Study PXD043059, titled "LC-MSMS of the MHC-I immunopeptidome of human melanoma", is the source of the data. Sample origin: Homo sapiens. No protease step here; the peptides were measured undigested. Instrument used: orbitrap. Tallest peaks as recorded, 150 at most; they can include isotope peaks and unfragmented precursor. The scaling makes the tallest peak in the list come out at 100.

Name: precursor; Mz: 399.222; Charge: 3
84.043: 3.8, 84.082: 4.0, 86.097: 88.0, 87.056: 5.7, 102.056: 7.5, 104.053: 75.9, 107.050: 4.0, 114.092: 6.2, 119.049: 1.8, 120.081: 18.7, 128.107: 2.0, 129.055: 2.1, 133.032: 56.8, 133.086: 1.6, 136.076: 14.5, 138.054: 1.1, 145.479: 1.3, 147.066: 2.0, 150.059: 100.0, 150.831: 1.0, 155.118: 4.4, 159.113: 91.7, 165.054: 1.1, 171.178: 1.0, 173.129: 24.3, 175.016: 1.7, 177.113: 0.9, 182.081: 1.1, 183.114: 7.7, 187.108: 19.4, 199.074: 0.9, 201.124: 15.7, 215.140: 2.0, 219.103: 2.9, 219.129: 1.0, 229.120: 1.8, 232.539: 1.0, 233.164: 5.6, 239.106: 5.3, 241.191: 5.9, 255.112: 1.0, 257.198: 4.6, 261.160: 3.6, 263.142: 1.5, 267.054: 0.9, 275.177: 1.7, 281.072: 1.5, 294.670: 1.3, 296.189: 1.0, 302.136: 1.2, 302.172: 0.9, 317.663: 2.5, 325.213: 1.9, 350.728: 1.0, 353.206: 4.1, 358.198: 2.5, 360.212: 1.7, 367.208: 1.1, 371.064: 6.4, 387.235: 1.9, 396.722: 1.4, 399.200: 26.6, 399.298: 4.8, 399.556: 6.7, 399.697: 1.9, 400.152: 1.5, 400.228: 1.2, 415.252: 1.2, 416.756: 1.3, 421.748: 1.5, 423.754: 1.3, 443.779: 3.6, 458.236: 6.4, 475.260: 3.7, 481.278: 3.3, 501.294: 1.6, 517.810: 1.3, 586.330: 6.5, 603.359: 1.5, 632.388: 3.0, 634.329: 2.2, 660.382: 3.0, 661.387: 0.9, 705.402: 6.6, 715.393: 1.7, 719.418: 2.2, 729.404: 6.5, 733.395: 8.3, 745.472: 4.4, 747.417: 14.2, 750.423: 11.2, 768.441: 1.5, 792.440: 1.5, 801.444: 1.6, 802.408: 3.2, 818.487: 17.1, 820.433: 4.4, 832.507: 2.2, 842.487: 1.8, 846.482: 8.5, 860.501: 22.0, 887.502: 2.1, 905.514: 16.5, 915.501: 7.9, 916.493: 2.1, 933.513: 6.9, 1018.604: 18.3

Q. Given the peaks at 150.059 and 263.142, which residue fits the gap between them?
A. Observed difference: 113.083. Matching residue: leucine or isoleucine (L/I). Residue mass: 113.084.

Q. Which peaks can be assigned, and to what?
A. y1 +M 150.06 | y2 +L 263.14 | b2 +SV 187.11 | b3 +D 302.14 | b4 +R 458.24 | b5 +K 586.33 | b6 +F 733.40 | b6^2 367.21 | b7 +I 846.48 | b8 +S 933.51 | b6-18 715.39 | b6-18^2 358.20 | b8-18 915.50 | a2 159.11 | a6 705.40 | a7 818.49 | a8 905.51 | IS-28 internal 173.13 | IS-18 internal 183.11 | IS internal 201.12 | FI-28 internal 233.16 | FI internal 261.16 | DRK internal 400.23 | imm K-17 84.08 | imm L/I 86.10 | imm M 104.05 | imm F 120.08

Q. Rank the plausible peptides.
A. SVDRKFISLM
P(correct): 0.99
Close rivals: none